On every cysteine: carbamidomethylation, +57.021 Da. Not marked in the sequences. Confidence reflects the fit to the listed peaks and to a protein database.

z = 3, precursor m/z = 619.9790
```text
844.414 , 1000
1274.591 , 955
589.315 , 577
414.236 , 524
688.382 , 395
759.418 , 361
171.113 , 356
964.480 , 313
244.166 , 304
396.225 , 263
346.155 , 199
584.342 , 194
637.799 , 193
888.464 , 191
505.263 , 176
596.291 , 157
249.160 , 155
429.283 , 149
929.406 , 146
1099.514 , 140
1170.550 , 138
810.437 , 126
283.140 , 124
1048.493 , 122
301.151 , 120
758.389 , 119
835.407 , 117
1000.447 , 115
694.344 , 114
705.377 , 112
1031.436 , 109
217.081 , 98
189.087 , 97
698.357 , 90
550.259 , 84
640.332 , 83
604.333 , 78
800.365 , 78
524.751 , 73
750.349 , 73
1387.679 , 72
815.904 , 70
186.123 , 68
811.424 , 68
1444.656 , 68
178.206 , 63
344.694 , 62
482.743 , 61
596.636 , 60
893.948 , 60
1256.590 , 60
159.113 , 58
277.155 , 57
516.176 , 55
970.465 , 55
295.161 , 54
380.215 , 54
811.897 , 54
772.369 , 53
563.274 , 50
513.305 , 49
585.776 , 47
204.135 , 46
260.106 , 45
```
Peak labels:
ion	m/z
y2 +PK	244.166
y4 +GK	429.283
y5 +C	589.315
y5(2+)	295.161
y6 +V	688.382
y6(2+)	344.694
y7 +A	759.418
y7(2+)	380.215
y8 +E	888.464
y9 +C	1048.493
y9(2+)	524.751
y11 +PE	1274.591
y11(2+)	637.799
y12 +L	1387.679
y12(2+)	694.344
y13(2+) +K	758.389
y14(2+) +D	815.904
y15(2+) +G	844.414
y15(3+)	563.274
y16(2+) +V	893.948
b2 +AV	171.113
b6	584.342
b8 +PE	810.437
b9 +C	970.465
b10 +E	1099.514
b10(2+)	550.259
b11 +A	1170.550
b11(2+)	585.776
y11-18	1256.590
y15-18(2+)	835.407
internal GK	186.123
internal VC	260.106
internal GDK	301.151
internal CGK	346.155
internal GDKL	414.236
internal PECE	516.176
Assignment: AVGDKLPECEAVCGKPK
Confidence: 0.99
Other candidates: -
Mods: only the fixed ones | Elemental formula: C78H132N22O26S2 | Calculated mass: 1856.9125 Da | Error: +1.5 ppm

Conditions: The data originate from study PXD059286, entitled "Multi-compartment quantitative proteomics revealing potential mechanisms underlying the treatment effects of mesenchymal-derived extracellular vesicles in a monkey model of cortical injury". Sample source (organism): Macaca mulatta. The digestion used trypsin. Fragmentation: HCD; instrument: Orbitrap Fusion Lumos.